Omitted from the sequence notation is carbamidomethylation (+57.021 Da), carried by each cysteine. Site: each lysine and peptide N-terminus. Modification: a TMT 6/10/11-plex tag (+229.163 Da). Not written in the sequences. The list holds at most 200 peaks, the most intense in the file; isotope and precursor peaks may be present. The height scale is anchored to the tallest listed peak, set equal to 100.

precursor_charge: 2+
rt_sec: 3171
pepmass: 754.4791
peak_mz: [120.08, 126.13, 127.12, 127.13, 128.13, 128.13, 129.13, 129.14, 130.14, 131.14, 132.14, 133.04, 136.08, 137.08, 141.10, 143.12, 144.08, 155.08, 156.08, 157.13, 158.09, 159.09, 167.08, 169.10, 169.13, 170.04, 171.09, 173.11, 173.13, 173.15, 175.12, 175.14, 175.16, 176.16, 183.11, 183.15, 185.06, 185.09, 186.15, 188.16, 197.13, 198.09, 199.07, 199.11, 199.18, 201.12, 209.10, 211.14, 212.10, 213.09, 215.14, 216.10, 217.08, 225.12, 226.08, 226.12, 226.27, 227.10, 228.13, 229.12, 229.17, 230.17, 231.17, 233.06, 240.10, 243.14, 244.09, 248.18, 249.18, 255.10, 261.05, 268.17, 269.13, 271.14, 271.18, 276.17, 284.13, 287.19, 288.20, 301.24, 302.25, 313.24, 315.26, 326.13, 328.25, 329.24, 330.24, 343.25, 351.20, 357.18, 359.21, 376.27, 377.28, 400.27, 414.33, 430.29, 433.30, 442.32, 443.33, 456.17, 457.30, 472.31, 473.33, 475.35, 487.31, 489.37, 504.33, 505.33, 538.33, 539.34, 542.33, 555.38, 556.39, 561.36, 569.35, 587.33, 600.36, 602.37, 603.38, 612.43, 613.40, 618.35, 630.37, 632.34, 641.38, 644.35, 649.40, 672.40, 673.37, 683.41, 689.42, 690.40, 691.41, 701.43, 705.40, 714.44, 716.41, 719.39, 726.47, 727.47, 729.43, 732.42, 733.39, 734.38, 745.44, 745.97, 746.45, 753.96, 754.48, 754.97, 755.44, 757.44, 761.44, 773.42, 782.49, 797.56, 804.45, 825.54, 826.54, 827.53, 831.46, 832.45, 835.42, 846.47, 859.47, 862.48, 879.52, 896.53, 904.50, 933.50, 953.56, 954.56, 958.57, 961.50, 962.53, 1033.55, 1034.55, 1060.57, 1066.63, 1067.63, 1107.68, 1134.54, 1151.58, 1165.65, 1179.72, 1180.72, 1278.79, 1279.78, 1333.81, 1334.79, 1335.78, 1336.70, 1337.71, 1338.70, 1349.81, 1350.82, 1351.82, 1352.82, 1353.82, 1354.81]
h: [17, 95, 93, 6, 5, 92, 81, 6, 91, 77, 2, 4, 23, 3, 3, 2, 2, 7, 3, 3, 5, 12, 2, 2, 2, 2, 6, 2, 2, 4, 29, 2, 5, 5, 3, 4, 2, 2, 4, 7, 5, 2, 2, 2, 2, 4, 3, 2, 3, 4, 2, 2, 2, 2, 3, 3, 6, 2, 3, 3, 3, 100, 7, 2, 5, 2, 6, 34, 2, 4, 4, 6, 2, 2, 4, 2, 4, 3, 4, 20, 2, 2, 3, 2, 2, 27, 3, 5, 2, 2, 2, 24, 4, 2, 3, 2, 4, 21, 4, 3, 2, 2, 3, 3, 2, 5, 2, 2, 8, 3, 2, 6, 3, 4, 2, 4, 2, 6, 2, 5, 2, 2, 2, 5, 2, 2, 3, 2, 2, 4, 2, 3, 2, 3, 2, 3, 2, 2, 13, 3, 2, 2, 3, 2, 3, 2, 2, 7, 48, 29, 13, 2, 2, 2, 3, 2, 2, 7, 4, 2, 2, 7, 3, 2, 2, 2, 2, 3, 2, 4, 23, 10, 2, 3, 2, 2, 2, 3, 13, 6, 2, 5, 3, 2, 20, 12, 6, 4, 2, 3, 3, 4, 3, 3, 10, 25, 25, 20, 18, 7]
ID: VLIGNVQPGILR [0.99]
Mods: only the fixed ones
Chemical formula: C66[13C]4H123N18[15N]O17
Precursor error: -0.8 ppm
Share of listed intensity explained: 58%
Cleavages seen: 8 of 11
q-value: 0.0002
Protein: Centrosome-associated protein 350 (CEP350, Q5VT06)
Location: 2503-2514
Organism: Homo sapiens
Assignments: reporter ion = 126.13; reporter ion = 127.12; reporter ion = 127.13; reporter ion = 128.13; reporter ion = 128.13; reporter ion = 129.13; reporter ion = 129.14; reporter ion = 130.14; reporter ion = 131.14; reporter ion+i = 132.14; y1-NH3 = 158.09; y1 = 175.12; cleaved tag = 230.17; cleaved tag+i = 231.17; int. PGI = 268.17; int. GNV = 271.14; y2-NH3 = 271.18; y2 = 288.20; a1 = 301.24; a1+i = 302.25; b1 = 329.24; b1+i = 330.24; a2 = 414.33; b2 = 442.32; b2+i = 443.33; y5-NH3 = 538.33; y5-NH3+i = 539.34; b4 = 612.43; b5 = 726.47; precursor-NH3^2 = 745.97; precursor^2 = 754.48; precursor^2+i = 754.97; y7 = 782.49; b6 = 825.54; b6+i = 826.54; y8 = 896.53; y10 = 1066.63; b9 = 1107.68; y11 = 1179.72; y11+i = 1180.72

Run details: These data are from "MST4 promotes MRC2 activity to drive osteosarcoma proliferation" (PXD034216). Taxonomy: Homo sapiens. Sample details: strain: SaOS-2; material: osteosarcoma cells; tmt mix: MST4 overexpression and empty vector control, three replicates each. Protein cleavage by trypsin. Instrument used: Orbitrap Fusion. Fragmentation used: HCD.